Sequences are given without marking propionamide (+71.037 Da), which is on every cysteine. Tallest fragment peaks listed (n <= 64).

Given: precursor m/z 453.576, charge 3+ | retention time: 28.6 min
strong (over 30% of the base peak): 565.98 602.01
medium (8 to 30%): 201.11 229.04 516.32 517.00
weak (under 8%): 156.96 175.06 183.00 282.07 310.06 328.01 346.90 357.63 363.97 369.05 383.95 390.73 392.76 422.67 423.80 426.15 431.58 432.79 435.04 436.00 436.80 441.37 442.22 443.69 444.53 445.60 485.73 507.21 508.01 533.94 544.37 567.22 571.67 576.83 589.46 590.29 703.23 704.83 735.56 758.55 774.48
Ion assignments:
565.98: y10++
516.32: y9++
201.11: a2 or y2-NH3
229.04: b2
441.37: b8-H2O++
571.67: b10++
328.01: b3
Top candidate: DLVEKGQEIEAK
Est. probability: 95%
PTMs: none; Formula: C58H99N15O22; Calculated monoisotopic mass: 1357.7089 Da; Explained intensity: 60%; Backbone bonds with an ion: 3 of 11; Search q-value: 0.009; Observed mass: 1357.706 Da; Order not fixed by the main ion series: D1-L2, E4-E10, A11-K12

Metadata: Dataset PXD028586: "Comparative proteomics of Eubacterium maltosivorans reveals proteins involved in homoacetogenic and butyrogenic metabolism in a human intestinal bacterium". The specimen is from Eubacterium maltosivorans. Conditions of this sample: material: cells; time: late exponential phase. The proteins were cleaved with trypsin. Fragmentation by CID; spectra measured on LTQ Orbitrap. Fragment tolerance: 0.5 m/z.